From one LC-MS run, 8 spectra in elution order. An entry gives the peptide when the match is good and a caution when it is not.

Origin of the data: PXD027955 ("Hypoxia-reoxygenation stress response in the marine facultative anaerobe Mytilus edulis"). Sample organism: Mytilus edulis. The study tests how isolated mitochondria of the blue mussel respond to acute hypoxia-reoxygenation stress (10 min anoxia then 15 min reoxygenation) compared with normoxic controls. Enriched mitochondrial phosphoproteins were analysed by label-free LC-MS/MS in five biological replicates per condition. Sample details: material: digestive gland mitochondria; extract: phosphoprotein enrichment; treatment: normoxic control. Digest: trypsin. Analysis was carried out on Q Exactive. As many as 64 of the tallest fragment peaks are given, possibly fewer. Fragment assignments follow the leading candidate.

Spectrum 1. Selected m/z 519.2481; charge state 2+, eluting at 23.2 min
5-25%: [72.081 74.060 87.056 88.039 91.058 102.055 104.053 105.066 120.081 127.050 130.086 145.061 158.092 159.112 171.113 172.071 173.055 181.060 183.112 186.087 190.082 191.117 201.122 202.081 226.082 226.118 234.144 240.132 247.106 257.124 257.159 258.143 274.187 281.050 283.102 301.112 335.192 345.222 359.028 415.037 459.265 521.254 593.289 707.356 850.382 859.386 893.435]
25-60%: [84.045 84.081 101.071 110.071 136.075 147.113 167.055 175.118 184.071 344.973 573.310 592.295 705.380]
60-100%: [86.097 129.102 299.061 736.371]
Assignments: 175.118 [y1], 274.187 [y2], 345.222 [y3], 459.265 [y4], 573.310 [y5], 736.371 [y6], 173.055 [b2], 301.112 [b3], 158.092 [y1-NH3], 257.159 [y2-NH3], 283.102 [b3-H2O], 88.039 [a1], 145.061 [a2], 72.081 [imm V], 84.045 [imm Q-NH3], 87.056 [imm N], 101.071 [imm Q], 136.075 [imm Y]
First choice: DGQYNNAVR isolated at M+1 (99%)
PTMs: none | Order not fixed by the main ion series: D1-G2

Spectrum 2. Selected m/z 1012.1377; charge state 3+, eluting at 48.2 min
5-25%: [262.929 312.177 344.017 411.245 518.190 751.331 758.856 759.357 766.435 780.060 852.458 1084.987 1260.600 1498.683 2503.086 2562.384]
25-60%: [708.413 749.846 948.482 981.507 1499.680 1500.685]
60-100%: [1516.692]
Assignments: none made
First choice: no confident match

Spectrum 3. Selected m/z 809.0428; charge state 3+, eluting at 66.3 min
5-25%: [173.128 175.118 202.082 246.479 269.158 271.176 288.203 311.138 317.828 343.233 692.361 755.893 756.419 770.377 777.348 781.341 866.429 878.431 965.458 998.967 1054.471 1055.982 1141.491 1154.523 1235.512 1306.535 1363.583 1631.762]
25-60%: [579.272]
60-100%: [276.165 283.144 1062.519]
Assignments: none made
First choice: not identified

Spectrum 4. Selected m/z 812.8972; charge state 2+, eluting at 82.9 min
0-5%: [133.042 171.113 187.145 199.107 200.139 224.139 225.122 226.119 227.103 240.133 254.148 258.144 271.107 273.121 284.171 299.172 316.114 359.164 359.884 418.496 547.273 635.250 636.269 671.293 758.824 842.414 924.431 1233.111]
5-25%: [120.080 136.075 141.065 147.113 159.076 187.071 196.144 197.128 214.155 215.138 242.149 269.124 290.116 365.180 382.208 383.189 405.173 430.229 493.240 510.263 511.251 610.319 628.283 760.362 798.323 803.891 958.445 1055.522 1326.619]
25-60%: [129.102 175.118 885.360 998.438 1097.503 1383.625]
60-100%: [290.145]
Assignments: 175.118 [y1], 290.145 [y2], 405.173 [y3], 798.323 [y6], 885.360 [y7], 998.438 [y8], 1097.503 [y9], 1326.619 [y11], 1383.625 [y12], 242.149 [b2], 299.172 [b3], 273.121 [y2-NH3], 224.139 [b2-H2O], 225.122 [b2-NH3], 382.208 [b4-H2O], 383.189 [b4-NH3], 510.263 [b5-H2O], 511.251 [b5-NH3], 610.319 [b6-NH3], 214.155 [a2], 803.891 [prec-H2O²⁺], 141.065 [int(GT-H2O)], 159.076 [int(GT)], 171.113 [int(LG)], 136.075 [imm Y]
First choice: QLGTQVLSYTEN[+0.9840]DR (99%)
PTMs: deamidation on N12 | Order not fixed by the main ion series: Q1-L2, T4-Q5, Y9-E11

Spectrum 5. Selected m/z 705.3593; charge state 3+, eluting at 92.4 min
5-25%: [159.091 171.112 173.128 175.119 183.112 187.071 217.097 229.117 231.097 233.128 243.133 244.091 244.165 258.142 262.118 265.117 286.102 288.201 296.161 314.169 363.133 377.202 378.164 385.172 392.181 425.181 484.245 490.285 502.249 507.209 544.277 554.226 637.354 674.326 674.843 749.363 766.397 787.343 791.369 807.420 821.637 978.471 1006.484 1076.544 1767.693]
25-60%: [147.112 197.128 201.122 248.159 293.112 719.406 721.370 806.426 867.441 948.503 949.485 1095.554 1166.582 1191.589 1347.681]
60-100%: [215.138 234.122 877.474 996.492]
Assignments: 147.112 [y1], 719.406 [y6], 806.426 [y7], 877.474 [y8], 948.503 [y9], 1191.589 [y11], 1347.681 [y13], 262.118 [b2], 425.181 [b3], 554.226 [b4], 749.363 [b6-NH3], 234.122 [a2], 392.181 [int(YEV)]
First choice: NFYEVLGVDQAASSSEIRK isolated at M+1 (99%)
PTMs: none | Order not fixed by the main ion series: N1-F2, V5-L6, G7-V8, D9-Q10, S14-R18

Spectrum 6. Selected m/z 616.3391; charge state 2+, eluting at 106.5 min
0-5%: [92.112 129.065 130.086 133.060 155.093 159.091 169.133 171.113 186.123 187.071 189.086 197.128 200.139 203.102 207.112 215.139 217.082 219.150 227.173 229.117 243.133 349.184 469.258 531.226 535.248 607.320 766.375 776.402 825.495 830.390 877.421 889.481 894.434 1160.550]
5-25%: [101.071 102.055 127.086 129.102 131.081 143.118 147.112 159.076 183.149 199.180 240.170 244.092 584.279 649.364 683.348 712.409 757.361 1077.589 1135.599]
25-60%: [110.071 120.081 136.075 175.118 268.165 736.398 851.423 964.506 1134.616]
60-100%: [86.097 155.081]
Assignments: 175.118 [y1], 649.364 [y5], 736.398 [y6], 851.423 [y7], 964.506 [y8], 1077.589 [y9], 1134.616 [y10], 155.081 [b2], 268.165 [b3], 127.086 [a2], 240.170 [a3], 143.118 [int(GI-CO)], 171.113 [int(GI)], 199.180 [int(II-CO)], 227.173 [int(II)], 229.117 [int(ID)], 86.097 [imm L/I], 102.055 [imm E], 120.081 [imm F]
First choice: PGIIDSFVVER (99%)
PTMs: none | Order not fixed by the main ion series: F7-E10

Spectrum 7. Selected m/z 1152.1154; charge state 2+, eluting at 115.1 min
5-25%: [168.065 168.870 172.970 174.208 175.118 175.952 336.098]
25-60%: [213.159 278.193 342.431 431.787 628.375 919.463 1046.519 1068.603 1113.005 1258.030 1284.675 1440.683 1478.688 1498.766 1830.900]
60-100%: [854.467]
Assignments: 175.118 [y1], 628.375 [y5], 854.467 [y7], 1068.603 [y9], 1284.675 [y11], 213.159 [b2], 919.463 [b8]
First choice: VLFIC[+57.0215]TANVTDTIPEPLKDR isolated at M+1 (65%) / VLFIC[+57.0215]TAN[+0.9840]VTDTIPEPLKDR (25%)
Either deamidation, or the instrument picked a heavier isotope.

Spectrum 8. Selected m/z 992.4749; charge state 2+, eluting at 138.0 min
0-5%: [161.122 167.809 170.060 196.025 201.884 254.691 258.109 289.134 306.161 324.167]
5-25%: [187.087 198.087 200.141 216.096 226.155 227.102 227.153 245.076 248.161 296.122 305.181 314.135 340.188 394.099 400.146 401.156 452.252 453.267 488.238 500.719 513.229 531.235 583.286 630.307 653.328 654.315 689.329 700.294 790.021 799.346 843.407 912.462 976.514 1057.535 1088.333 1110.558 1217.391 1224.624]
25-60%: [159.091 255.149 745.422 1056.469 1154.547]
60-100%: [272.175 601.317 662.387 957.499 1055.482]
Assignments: 305.181 [y3], 452.252 [y4], 662.387 [y6], 843.407 [y7], 1055.482 [y9], 1154.547 [y10], 200.141 [y2-H2O], 745.422 [y7-H3PO4], 957.499 [y9-H3PO4], 700.294 [b6-NH3], 272.175 [a2], 198.087 [int(NT-H2O)], 216.096 [int(NT)], 394.099 [int(PDT[+79.9663])], 159.091 [imm W]
First choice: WISDNTIVPDT[+79.9663]PLFSAK (90%)
PTMs: phosphorylation on T11 | Order not fixed by the main ion series: W1-I7, P9-D10, P12-L13, S15-K17